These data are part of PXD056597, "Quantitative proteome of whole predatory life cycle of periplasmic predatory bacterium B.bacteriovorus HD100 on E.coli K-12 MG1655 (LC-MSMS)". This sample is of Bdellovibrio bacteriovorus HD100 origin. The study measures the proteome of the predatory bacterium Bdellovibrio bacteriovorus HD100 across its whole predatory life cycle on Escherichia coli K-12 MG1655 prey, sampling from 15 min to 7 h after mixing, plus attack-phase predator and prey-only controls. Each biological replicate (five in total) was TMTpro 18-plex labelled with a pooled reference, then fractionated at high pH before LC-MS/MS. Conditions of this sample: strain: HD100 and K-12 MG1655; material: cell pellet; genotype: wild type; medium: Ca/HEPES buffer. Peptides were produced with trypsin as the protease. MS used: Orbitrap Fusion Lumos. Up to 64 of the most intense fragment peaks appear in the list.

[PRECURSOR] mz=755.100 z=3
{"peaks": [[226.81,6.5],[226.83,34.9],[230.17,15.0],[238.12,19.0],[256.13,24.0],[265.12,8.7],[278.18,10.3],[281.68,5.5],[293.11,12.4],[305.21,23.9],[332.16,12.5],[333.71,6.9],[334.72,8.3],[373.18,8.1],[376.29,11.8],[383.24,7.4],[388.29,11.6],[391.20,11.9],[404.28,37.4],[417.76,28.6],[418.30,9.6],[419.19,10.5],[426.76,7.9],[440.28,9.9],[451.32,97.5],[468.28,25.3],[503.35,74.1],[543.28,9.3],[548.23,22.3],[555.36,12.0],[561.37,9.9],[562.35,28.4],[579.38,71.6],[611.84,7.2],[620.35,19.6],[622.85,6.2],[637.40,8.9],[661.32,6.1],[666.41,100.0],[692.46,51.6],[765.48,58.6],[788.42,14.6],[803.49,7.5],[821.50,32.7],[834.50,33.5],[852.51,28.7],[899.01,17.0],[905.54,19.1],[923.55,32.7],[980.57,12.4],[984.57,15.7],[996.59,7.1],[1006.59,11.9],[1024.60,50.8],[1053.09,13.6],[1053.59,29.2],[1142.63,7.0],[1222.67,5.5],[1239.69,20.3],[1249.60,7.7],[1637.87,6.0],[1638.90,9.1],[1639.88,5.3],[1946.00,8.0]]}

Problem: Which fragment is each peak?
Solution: 451.32 y1, 579.38 y2, 692.46 y3, 821.50 y4, 984.57 y5, 1142.63 y7, 1239.69 y8, 620.35 y8++, 404.28 b1, 503.35 b2, 666.41 b3, 765.48 b4, 852.51 b5, 923.55 b6, 1024.60 b7, 561.37 y2-H2O, 562.35 y2-NH3, 281.68 y2-NH3++, 803.49 y4-H2O, 1222.67 y8-NH3, 611.84 y8-NH3++, 834.50 b5-H2O, 905.54 b6-H2O, 1006.59 b7-H2O, 376.29 a1, 238.12 internal TPG-H2O, 256.13 internal TPG, 265.12 internal TY, 293.11 internal YE, 419.19 internal PGTY, 548.23 internal PGTYE, 661.32 internal PGTYEL, 305.21 intact tag

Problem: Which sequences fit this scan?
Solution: {"(tmtpro)-VVYVSATPGTYELQK(tmtpro)": "high"}

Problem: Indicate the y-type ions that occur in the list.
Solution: y1, y2, y3, y4, y5, y7 and y8.

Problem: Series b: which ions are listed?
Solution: b1, b2, b3, b4, b5, b6 and b7.

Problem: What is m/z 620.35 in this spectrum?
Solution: m/z 620.35 is y8++: the last 8 residues (PGTYELQK), charge 2+.

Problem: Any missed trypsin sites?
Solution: None present.